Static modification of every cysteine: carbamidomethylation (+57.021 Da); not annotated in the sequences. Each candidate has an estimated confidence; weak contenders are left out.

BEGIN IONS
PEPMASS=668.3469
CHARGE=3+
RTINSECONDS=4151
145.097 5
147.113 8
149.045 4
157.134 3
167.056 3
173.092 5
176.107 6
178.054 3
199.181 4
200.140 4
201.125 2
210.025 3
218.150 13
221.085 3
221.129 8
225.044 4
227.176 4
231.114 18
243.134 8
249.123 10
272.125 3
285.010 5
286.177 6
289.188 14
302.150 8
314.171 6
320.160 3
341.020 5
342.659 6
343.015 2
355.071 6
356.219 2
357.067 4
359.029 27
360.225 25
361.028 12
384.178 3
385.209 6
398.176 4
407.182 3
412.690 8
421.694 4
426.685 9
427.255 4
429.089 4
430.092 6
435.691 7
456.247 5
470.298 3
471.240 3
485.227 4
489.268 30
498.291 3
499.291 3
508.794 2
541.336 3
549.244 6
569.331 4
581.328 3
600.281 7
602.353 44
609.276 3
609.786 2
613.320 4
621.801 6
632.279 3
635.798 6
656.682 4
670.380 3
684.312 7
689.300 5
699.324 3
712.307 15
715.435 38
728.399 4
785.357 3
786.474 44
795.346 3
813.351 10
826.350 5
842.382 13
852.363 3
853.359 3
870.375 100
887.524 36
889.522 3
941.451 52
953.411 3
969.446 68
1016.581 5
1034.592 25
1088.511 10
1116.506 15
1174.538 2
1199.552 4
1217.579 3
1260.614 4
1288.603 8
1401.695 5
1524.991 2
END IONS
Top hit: DRYGGYTGVFTALLEAAAK (confidence 99%)
Modifications: none | Elemental formula: C91H139N23O28 | Calculated monoisotopic mass: 2002.0160 Da | Precursor mass error: +1.4 ppm | Bond coverage: 14 of 18 | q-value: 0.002 | Protein's organism: Gibberella zeae
Explained peaks:
147.113	y1
218.150	y2
289.188	y3
145.097	y3++
360.225	y4
489.268	y5
602.353	y6
715.435	y7
786.474	y8
887.524	y9
1034.592	y10
549.244	b5
712.307	b6
813.351	b7
407.182	b7++
870.375	b8
435.691	b8++
969.446	b9
485.227	b9++
1116.506	b10
1288.603	b12
1401.695	b13
200.140	y2-H2O
201.125	y2-NH3
1016.581	y10-H2O
508.794	y10-H2O++
795.346	b7-H2O
398.176	b7-H2O++
852.363	b8-H2O
853.359	b8-NH3
426.685	b8-H2O++
1199.552	b11-H2O
600.281	b11-H2O++
635.798	b12-H2O++
684.312	a6
785.357	a7
842.382	a8
941.451	a9
173.092	internal-TA
199.181	internal-LL-CO
221.129	internal-FT-CO
227.176	internal-LL
231.114	internal-FT-H2O
243.134	internal-LE
249.123	internal-FT
272.125	internal-EAA
286.177	internal-TAL
302.150	internal-FTA-H2O
314.171	internal-LEA
320.160	internal-FTA
356.219	internal-LLE
385.209	internal-LEAA
427.255	internal-ALLE

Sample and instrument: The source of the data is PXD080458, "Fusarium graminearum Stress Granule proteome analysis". Biological source: Fusarium graminearum. Conditions of this sample: extract: stress granule-enriched fraction. Digested with trypsin. Instrument: Q Exactive.